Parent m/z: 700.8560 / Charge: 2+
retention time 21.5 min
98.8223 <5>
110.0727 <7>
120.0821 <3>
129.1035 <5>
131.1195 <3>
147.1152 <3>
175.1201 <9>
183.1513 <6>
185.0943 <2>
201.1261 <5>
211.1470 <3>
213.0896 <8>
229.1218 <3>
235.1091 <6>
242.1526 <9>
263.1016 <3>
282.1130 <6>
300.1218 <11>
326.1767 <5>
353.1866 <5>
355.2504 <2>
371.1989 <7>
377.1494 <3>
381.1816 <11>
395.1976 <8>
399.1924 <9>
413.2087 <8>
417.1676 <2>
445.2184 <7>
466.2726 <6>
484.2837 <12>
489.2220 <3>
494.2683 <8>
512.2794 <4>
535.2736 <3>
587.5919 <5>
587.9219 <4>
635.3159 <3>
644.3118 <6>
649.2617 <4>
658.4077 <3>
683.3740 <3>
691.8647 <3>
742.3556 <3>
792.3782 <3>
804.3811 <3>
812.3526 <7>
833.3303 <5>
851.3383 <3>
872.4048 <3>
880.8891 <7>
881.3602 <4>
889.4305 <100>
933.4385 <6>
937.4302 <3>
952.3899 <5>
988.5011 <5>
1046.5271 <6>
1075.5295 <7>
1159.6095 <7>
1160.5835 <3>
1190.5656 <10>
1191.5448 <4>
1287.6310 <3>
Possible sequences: {"LPDSVPQEC[Carbamidomethyl]TVR": "secure, 99%"}
Modified residues: carbamidomethylation on C9
Molecular formula: C58H97N17O21S
Calculated monoisotopic mass: 1399.6766 Da
Precursor error: +14.9 ppm
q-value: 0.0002
Protein: Myoferlin (MYOF, Q9NZM1)
Taxon: Homo sapiens
Specificity: one end was not made by the enzyme
Residues whose order the peaks leave open: Q7-E8, C9-V11
Fragment assignments: 175.1201 = y1, 183.1513 = a2, 185.0943 = internal-PD-CO, 201.1261 = internal-TV, 211.1470 = b2, 213.0896 = internal-PD, 282.1130 = internal-PDS-H2O, 300.1218 = internal-PDS, 326.1767 = b3, 395.1976 = b4-H2O, 399.1924 = internal-PDSV, 413.2087 = b4, 445.2184 = y7++, 484.2837 = a5, 494.2683 = b5-H2O, 512.2794 = b5, 535.2736 = y4, 644.3118 = y11++, 792.3782 = y6, 872.4048 = y7-NH3, 889.4305 = y7, 988.5011 = y8, 1075.5295 = y9, 1190.5656 = y10

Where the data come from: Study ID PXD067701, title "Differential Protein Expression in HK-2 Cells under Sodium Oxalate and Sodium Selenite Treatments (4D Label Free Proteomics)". Organism(s): Homo sapiens. Conditions of this sample: strain: HK-2; material: cells; treatment: sodium oxalate. Digestion was done with trypsin. Precursors were fragmented using HCD; instrument: Q Exactive.